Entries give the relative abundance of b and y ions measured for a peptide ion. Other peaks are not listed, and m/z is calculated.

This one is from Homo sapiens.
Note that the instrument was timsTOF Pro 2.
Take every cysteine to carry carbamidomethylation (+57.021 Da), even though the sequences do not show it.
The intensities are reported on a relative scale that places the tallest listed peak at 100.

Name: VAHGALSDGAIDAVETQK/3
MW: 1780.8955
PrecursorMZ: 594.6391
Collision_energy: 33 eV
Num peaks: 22
365.193 31 b4
376.219 59 y3
395.701 38 y7²⁺
404.701 86 b9²⁺
436.230 39 b5
440.220 40 b10²⁺
505.262 71 y4
549.314 35 b6
554.275 51 b12²⁺
604.330 76 y5
636.346 28 b7
675.367 53 y6
709.362 23 y14²⁺
751.373 41 b8
790.394 100 y7
806.402 35 y16²⁺
808.395 36 b9
879.432 47 b10
903.478 35 y8
974.515 45 y9
992.516 33 b11
1107.543 3 b12

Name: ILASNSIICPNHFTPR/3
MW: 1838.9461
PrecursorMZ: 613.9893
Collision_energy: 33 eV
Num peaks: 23
272.172 92 y2
298.213 75 b3
373.219 100 y3
385.245 62 b4
434.725 76 y7²⁺
514.740 91 y8²⁺
520.288 37 y4
571.282 80 y9²⁺
586.320 65 b6
627.824 56 y10²⁺
657.347 52 y5
671.340 81 y11²⁺
699.404 43 b7
728.362 69 y12²⁺
771.390 47 y6
771.878 92 y13²⁺
807.396 66 y14²⁺
833.424 46 b15²⁺
863.938 73 y15²⁺
868.442 51 y7
1028.473 22 y8
1141.557 82 y9
1341.673 18 y11

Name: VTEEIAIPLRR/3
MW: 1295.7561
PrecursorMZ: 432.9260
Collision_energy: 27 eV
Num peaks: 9
363.243 29 y6²⁺
444.304 56 y3
484.306 68 y8²⁺
541.357 47 y4
548.827 85 y9²⁺
599.351 100 y10²⁺
654.441 39 y5
725.478 49 y6
838.562 24 y7

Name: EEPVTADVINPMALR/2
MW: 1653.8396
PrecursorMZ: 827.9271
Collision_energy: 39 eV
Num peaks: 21
259.092 25 b2
288.203 33 y2
356.145 37 b3
359.240 27 y3
455.214 62 b4
556.261 37 b5
587.333 36 y5
627.298 25 b6
701.376 40 y6
742.325 20 b7
814.460 100 y7
841.394 27 b8
913.529 62 y8
954.478 27 b9
1028.556 16 y9
1068.521 20 b10
1099.593 33 y10
1165.573 24 b11
1200.641 19 y11
1299.709 23 y12
1396.762 38 y13

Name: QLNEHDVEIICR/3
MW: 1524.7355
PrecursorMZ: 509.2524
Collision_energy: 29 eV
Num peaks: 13
335.150 57 y2
448.234 59 y3
521.261 45 y8²⁺
561.318 100 y4
642.804 55 y10²⁺
690.360 24 y5
699.346 45 y11²⁺
737.321 32 b6
789.429 56 y6
836.390 42 b7
904.456 44 y7
965.432 24 b8
1041.515 38 y8

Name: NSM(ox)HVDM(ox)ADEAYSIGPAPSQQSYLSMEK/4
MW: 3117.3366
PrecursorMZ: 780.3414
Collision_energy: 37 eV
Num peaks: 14
407.196 86 y3
494.228 85 y4
581.711 76 b10²⁺
649.308 98 y11²⁺
698.761 92 b12²⁺
761.864 92 y14²⁺
857.407 87 y7
918.344 66 b8
985.466 42 y8
1033.371 31 b9
1233.451 100 b11
1297.609 52 y11
1396.514 41 b12
1522.721 28 y14

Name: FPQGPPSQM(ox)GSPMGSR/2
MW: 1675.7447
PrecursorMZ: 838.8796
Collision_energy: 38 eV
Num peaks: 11
430.208 48 b4
547.266 50 y5
634.298 80 y6
711.346 53 b7
838.355 28 y8
839.405 100 b8
986.440 46 b9
1130.494 40 b11
1150.498 16 y11
1247.551 60 y12
1304.572 30 y13

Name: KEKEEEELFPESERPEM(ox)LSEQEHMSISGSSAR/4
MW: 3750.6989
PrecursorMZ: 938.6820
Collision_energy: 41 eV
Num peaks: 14
387.187 100 b6²⁺
515.282 63 b4
516.748 51 y10²⁺
564.274 28 y6
677.358 51 y7
764.390 55 y8
773.368 45 b6
895.430 70 y9
929.447 47 b15²⁺
1015.494 35 b8
1161.532 45 y11
1162.563 61 b9
1182.531 41 y21²⁺
1494.666 23 b24²⁺

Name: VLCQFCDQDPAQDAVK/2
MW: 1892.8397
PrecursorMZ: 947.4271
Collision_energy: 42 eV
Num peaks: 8
373.190 100 b3
631.341 20 y6
648.317 86 b5
728.394 59 y7
808.348 31 b6
843.421 51 y8
923.375 74 b7
1334.550 65 b11

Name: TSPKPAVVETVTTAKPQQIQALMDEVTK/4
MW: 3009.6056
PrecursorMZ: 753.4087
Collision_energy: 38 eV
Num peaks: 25
414.235 80 b4
455.256 70 b9²⁺
476.271 59 y4
555.314 29 b11²⁺
582.325 90 b6
591.298 42 y5
681.393 35 b7
722.339 37 y6
750.890 59 y13²⁺
780.461 41 b8
804.454 27 b16²⁺
814.937 70 y14²⁺
835.423 19 y7
850.456 71 y15²⁺
868.483 50 b17²⁺
900.980 85 y16²⁺
906.460 41 y8
909.504 45 b9
951.504 100 y17²⁺
1001.038 38 y18²⁺
1010.552 39 b10
1034.519 69 y9
1051.562 14 y19²⁺
1088.602 26 b21²⁺
1147.603 57 y10

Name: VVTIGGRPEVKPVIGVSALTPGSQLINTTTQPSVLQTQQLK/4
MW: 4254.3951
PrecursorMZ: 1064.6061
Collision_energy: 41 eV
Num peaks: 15
300.192 59 b3
388.255 41 y3
516.314 33 y4
617.362 48 y5
617.369 51 b12²⁺
683.420 33 b7
745.420 51 y6
858.504 100 y7
900.497 33 y16²⁺
987.591 32 b20²⁺
1044.605 39 y9
1064.628 73 b22²⁺
1141.621 81 y21²⁺
1141.658 27 y10
1269.716 40 y11

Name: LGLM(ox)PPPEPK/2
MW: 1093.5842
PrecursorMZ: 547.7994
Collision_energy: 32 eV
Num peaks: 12
244.166 20 y2
284.197 93 b3
431.232 50 b4
470.261 63 y4
528.285 16 b5
567.314 40 y5
625.338 27 b6
664.366 100 y6
811.402 40 y7
851.433 19 b8
924.486 13 y8
981.507 14 y9

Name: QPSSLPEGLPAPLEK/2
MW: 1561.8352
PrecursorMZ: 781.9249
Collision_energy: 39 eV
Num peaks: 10
389.239 62 y3
486.292 90 y4
513.267 53 b5
654.382 100 y6
824.488 67 y8
909.468 49 b9
953.530 36 y9
1006.520 71 b10
1050.583 53 y10
1163.667 33 y11

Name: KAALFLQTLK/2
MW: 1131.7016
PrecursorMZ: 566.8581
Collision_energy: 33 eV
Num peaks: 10
260.197 73 y2
361.245 47 y3
489.303 57 y4
602.387 100 y5
749.456 47 y6
772.472 62 b7
862.540 94 y7
873.519 28 b8
933.577 16 y8
1004.614 33 y9